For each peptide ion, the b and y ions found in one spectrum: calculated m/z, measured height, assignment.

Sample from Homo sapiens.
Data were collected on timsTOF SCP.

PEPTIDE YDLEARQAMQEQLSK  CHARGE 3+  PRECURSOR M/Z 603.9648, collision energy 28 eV
234.145   497 (y2) | 279.098   635 (b2) | 347.229   709 (y3) | 392.182   580 (b3) | 438.714   529 (b7^2+) | 474.233   419 (b8^2+) | 521.224   566 (b4) | 539.753   345 (b9^2+)
603.782   599 (b10^2+) | 604.330   382 (y5) | 609.817   525 (y10^2+) | 645.335   631 (y11^2+) | 709.856   493 (y12^2+) | 732.389   97 (y6) | 766.398   677 (y13^2+) | 823.912   999 (y14^2+)
863.429   235 (y7) | 876.421   318 (b7) | 934.466   493 (y8)

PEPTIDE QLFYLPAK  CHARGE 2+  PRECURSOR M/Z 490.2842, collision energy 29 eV
315.203   999 (y3) | 428.287   807 (y4) | 591.350   315 (y5) | 738.419   599 (y6) | 851.503   69 (y7)

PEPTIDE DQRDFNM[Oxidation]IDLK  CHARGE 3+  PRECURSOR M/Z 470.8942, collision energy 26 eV
260.197   878 (y2) | 375.224   848 (y3) | 400.194   666 (b3) | 488.308   447 (y4) | 515.221   999 (b4) | 584.295   454 (y9^2+) | 749.386   409 (y6) | 776.332   741 (b6)

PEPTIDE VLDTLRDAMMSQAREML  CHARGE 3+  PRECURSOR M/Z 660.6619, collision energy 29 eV
263.142   373 (y2) | 407.227   753 (b7^2+) | 417.711   886 (y7^2+) | 429.234   613 (b4) | 508.266   666 (b9^2+) | 548.286   926 (y4) | 619.323   653 (y5) | 641.783   473 (y11^2+)
747.382   566 (y6) | 794.900   473 (b14^2+) | 826.899   952 (y14^2+) | 834.414   573 (y7) | 859.422   533 (b15^2+) | 884.413   999 (y15^2+) | 884.484   286 (b8) | 924.942   533 (b16^2+)
940.955   559 (y16^2+) | 965.454   400 (y8) | 1015.524   446 (b9) | 1282.559   60 (y11)

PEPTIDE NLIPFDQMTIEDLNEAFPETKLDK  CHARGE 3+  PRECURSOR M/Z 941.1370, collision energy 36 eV
228.134   566 (b2) | 341.218   999 (b3) | 589.309   367 (y10^2+) | 604.366   300 (y5) | 733.409   159 (y6) | 828.425   40 (b7) | 830.462   376 (y7) | 977.530   433 (y8)
997.493   402 (y17^2+) | 1061.522   354 (y18^2+) | 1241.096   597 (y21^2+) | 1297.638   159 (y22^2+)

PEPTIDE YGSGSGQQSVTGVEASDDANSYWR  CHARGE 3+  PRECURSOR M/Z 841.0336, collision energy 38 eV
308.124   553 (b3) | 361.198   938 (y2) | 524.262   984 (y3) | 611.294   361 (y4) | 637.258   769 (b7) | 725.337   407 (y5) | 765.316   607 (b8) | 796.374   715 (y6)
852.348   707 (b9) | 878.892   999 (y16^2+) | 911.401   430 (y7) | 1026.427   284 (y8) | 1052.464   300 (b11) | 1109.486   361 (b12) | 1113.460   661 (y9) | 1184.497   630 (y10)
1208.554   515 (b13)

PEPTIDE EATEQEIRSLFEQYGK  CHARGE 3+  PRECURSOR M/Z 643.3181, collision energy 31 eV
302.135   379 (b3) | 386.187   838 (y6^2+) | 442.729   540 (y7^2+) | 495.256   993 (y4) | 564.296   999 (y9^2+) | 620.838   472 (y10^2+) | 624.299   602 (y5) | 685.359   596 (y11^2+)
749.388   639 (y12^2+) | 771.367   292 (y6) | 813.910   546 (y13^2+) | 864.434   633 (y14^2+) | 884.451   645 (y7) | 971.483   136 (y8) | 1127.584   720 (y9)

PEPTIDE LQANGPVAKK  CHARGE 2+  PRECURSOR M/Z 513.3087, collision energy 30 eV
242.150   831 (b2) | 313.187   598 (b3) | 346.245   999 (y3) | 713.430   430 (y7) | 784.468   613 (y8) | 912.526   314 (y9)

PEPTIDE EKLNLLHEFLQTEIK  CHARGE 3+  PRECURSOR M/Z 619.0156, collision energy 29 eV
260.197   694 (y2) | 371.229   558 (b3) | 389.239   720 (y3) | 424.753   707 (b7^2+) | 490.287   500 (y4) | 572.803   921 (y9^2+) | 618.346   578 (y5) | 619.351   999 (b10^2+)
629.346   337 (y10^2+) | 711.440   318 (b6) | 742.909   772 (y12^2+) | 799.451   843 (y13^2+) | 878.498   415 (y7) | 1007.541   58 (y8)

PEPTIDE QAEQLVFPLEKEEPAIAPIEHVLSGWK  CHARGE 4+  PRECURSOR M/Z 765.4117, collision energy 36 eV
329.146   999 (b3) | 478.253   754 (y8^2+) | 570.288   285 (b5) | 583.322   387 (y10^2+) | 669.357   340 (b6) | 759.427   571 (y14^2+) | 1122.107   727 (y20^2+) | 1155.604   61 (b10)
1235.155   61 (b22^2+) | 1236.674   265 (y11)

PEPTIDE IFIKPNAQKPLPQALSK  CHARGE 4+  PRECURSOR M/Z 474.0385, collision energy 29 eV
234.145   311 (y2) | 261.160   307 (b2) | 322.192   804 (y6^2+) | 347.229   493 (y3) | 418.266   999 (y4) | 491.308   39 (y9^2+) | 546.325   277 (y5) | 555.338   307 (y10^2+)
643.377   636 (y6) | 647.878   337 (y12^2+) | 674.411   212 (b12^2+) | 696.404   311 (y13^2+) | 756.461   260 (y7) | 760.451   467 (y14^2+) | 853.514   597 (y8) | 981.609   359 (y9)
1109.668   225 (y10) | 1180.705   212 (y11)